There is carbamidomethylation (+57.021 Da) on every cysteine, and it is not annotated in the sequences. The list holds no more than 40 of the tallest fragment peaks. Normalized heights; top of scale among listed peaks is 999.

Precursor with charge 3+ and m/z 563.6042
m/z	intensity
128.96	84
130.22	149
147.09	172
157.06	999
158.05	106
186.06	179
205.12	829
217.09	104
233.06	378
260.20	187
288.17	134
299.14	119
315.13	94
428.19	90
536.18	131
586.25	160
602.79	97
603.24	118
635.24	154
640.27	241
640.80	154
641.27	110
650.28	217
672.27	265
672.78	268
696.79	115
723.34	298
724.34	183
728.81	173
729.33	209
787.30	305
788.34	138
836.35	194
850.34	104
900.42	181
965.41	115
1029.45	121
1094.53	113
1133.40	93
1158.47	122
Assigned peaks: {"147.09": "y1 +K", "260.20": "y2 +I", "536.18": "y4 +M[Oxidation]E", "650.28": "y5 +N", "787.30": "y6 +H", "900.42": "y7 +L", "1029.45": "y8 +E", "1158.47": "y9 +E", "672.78": "y11^2 +GQ", "729.33": "y12^2 +I", "233.06": "b2 +TM", "205.12": "a2", "788.34": "y6 iso1"}
Suggested sequence: TMIGQEELHNM[Oxidation]EIK
Estimated confidence: 99%
Matched intensity: 41%; Cleavages seen: 10 of 13; From protein: Ferritin and Dps (Tery_2787, Q110V6); Residues: 127-140; Observed mass: 1687.791 Da; Residues the ladder does not order: T1-M2, G4-Q5, M11-E12

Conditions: The biological material was derived from Trichodesmium erythraeum IMS101. The sample: strain: IMS101. Digest: trypsin. Run on Orbitrap Fusion. Fragment m/z values are accurate only to about 0.5.